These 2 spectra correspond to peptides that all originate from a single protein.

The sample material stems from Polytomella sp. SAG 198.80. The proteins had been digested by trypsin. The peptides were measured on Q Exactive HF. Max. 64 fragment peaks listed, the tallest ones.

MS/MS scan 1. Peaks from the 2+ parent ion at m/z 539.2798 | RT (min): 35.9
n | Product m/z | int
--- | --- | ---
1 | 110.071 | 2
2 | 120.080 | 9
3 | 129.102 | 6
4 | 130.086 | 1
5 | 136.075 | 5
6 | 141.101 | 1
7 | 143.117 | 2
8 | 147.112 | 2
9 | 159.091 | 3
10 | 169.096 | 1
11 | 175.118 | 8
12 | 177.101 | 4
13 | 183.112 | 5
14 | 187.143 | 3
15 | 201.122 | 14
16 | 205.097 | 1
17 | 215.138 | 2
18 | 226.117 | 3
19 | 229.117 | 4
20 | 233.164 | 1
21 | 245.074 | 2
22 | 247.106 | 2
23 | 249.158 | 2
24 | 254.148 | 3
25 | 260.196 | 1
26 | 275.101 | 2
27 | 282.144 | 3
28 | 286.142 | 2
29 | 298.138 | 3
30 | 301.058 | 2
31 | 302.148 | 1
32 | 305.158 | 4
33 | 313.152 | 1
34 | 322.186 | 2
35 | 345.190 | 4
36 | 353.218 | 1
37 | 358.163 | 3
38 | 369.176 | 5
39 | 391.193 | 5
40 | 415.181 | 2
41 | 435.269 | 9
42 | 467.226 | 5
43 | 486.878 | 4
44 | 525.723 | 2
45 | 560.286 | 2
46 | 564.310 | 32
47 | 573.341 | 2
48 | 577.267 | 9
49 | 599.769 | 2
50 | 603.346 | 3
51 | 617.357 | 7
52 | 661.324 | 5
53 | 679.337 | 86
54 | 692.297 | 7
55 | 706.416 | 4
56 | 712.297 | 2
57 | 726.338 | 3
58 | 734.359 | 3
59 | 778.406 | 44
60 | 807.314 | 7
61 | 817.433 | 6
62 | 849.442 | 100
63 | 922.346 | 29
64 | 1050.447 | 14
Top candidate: EVAVDELFR
Conf.: 99%
Marked peaks: {"imm. F": 120.080, "y1": 175.118, "a2": 201.122, "b2": 229.117, "internal-DE": 245.074, "b3-H2O": 282.144, "y2-NH3": 305.158, "y2": 322.186, "internal-AVDE": 415.181, "y3": 435.269, "y4": 564.310, "y5-H2O": 661.324, "y5": 679.337, "y6": 778.406, "y7": 849.442}

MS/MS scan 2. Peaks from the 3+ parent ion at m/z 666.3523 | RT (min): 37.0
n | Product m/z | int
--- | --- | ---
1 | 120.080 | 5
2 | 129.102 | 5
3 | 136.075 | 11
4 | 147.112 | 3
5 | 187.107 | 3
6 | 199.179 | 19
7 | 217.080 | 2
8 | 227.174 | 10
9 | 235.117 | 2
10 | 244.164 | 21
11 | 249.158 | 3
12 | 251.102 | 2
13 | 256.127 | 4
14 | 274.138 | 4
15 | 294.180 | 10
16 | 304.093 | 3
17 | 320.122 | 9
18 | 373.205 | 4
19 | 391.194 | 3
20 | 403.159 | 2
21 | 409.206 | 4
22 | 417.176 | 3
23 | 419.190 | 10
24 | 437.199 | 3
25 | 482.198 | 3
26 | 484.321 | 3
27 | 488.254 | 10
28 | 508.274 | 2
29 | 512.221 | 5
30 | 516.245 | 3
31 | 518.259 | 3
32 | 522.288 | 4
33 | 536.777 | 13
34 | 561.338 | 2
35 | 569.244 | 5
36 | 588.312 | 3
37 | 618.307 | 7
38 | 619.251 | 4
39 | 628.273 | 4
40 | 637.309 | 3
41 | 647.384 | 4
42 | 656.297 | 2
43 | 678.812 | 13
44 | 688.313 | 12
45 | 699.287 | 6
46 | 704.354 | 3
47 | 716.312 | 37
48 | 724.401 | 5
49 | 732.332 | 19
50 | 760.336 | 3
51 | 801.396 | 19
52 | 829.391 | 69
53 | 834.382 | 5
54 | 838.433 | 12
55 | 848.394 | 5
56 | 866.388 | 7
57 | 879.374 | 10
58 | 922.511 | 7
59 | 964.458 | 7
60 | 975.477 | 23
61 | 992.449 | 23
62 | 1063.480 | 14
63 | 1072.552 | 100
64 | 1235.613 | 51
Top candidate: ILYSSVVYPHNYGFIPK
Conf.: 99%
Marked peaks: {"imm. F": 120.080, "y1-H2O": 129.102, "imm. Y": 136.075, "y1": 147.112, "internal-SV": 187.107, "a2": 199.179, "b2": 227.174, "internal-PH": 235.117, "y2": 244.164, "internal-YS": 251.102, "internal-SSV-H2O": 256.127, "internal-SSV": 274.138, "internal-SSVV": 373.205, "internal-YSSV": 437.199, "internal-NYGF": 482.198, "y8++": 488.254, "internal-YPHN": 512.221, "y9++": 536.777, "y5": 561.338, "internal-PHNYG": 569.244, "y10++": 618.307, "internal-PHNYGF": 716.312, "y6": 724.401, "y7": 838.433, "y9": 1072.552, "y10": 1235.613}

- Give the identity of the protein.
  inorganic diphosphatase (PPAR00522_LOCUS17144, A0A7S0YRN4, Polytomella parva).

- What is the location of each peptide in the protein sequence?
  ILYSSVVYPHNYGFIPK (52-68), EVAVDELFR (154-162).

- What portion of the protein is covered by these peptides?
  13% of the protein: 26 of 193 residues.